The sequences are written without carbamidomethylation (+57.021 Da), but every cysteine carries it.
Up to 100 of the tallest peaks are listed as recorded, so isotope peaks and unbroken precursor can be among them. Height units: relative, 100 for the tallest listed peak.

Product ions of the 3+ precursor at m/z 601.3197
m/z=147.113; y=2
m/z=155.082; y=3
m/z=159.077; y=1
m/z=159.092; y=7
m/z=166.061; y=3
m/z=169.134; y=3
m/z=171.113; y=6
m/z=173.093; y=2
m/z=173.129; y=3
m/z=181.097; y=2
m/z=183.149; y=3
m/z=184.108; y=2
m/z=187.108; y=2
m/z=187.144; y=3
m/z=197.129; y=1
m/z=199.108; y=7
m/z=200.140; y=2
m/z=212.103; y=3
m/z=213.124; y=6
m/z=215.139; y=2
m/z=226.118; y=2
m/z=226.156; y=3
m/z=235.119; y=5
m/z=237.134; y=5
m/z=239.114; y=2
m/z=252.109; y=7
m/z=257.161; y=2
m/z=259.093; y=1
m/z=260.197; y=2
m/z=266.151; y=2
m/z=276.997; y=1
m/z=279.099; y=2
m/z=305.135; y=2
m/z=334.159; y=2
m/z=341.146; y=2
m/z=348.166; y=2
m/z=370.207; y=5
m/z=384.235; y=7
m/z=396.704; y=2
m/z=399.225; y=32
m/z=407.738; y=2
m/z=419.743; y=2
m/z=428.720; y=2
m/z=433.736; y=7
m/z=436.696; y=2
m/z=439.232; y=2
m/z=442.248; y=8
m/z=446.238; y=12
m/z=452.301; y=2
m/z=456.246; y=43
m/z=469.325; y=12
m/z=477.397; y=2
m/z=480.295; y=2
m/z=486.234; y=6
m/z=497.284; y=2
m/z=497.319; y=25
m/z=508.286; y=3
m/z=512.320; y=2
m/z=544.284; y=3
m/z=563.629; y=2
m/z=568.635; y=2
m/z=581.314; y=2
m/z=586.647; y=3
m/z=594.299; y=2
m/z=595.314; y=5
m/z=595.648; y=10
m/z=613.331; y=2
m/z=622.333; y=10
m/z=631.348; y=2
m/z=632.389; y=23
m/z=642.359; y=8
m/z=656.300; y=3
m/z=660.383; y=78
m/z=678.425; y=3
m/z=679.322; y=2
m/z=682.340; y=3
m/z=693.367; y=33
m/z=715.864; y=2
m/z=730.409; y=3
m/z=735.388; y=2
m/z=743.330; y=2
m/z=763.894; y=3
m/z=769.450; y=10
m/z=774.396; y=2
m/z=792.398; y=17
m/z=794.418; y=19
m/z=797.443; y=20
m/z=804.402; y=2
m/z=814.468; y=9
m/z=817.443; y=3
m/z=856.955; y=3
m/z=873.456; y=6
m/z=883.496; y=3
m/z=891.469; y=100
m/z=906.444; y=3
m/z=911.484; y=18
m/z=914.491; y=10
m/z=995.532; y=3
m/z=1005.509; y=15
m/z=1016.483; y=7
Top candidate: RVQIYHNPTANSFRV
Estimated confidence: 99%
Mods: none
Precursor error: -0.6 ppm
Share of listed intensity explained: 70%
Bonds covered: 9 of 14
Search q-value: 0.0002
Protein: Vasodilator-stimulated phosphoprotein (Vasp, P70460)
Stretches of unproven order: R1-Q3, S12-V15
Fragment assignments: y8 = 891.469, b5 = 660.383, b7 2+ = 456.246, y6 = 693.367, b6 2+ = 399.225, b4 = 497.319, a5 = 632.389, b6 = 797.443, y7 = 794.418, b7 = 911.484, y9 = 1005.509, y8 2+ = 446.238, a4 = 469.325, parent-NH3 3+ = 595.648, y5 = 622.333, a6 = 769.450, internal PT = 199.108, internal HN = 252.109, b3 = 384.235, y8-H2O = 873.456, internal PT-CO = 171.113, parent-H2O 3+ = 595.314, internal NP = 212.103, internal TA-H2O = 155.082, y4 = 508.286, a7 = 883.496, internal PT-H2O = 181.097, b4-NH3 = 480.295, internal TA = 173.093, y2-NH3 = 257.161, b3-NH3 2+ = 184.108

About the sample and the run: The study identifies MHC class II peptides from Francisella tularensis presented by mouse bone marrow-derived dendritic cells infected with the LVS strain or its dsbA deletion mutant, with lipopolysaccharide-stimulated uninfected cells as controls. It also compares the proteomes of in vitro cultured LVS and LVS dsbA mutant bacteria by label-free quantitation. Note that the peptides were measured with no protease digestion. Acquired on Q Exactive.